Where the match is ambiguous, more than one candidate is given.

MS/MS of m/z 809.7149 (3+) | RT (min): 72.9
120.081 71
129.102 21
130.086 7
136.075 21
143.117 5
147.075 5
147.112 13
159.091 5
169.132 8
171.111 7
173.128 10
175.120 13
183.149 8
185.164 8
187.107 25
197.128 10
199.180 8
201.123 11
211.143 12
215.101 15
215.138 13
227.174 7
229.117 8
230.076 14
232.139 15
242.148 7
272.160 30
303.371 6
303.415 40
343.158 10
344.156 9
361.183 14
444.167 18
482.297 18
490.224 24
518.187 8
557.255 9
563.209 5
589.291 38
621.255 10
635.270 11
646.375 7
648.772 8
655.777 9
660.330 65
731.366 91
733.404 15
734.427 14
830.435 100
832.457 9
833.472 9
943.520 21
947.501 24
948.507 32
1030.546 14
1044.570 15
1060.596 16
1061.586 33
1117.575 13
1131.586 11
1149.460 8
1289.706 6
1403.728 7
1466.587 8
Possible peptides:
* SASEM[Oxidation]VLADDNFSTIVAAVEEGR: 99%
PTMs: oxidation on M5
Formula: C101H163N27O40S
Mass error: -1.8 ppm
Intensity explained: 52%
Bond coverage: 13 of 22
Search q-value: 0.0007
Neutral mass: 2426.123 Da
Ions assigned: 830.44 = y8; 731.37 = y7; 120.08 = Imm-F; 660.33 = y6; 589.29 = y5; 490.22 = y4; 943.52 = y9; 1044.57 = y10; 232.14 = y2; 230.08 = internal-DN; 361.18 = y3; 175.12 = y1; 215.14 = internal-TI; 1131.59 = y11; 201.12 = internal-VE-CO; 197.13 = internal-TI-H2O; 621.26 = b6; 557.26 = b6-CH4SO; 344.16 = y3-NH3; 1149.46 = b11; 229.12 = internal-VE; 242.15 = internal-VAA; 171.11 = internal-VA; 143.12 = internal-VA-CO

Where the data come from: Cleaved with trypsin. The technique used to fragment the peptides was HCD.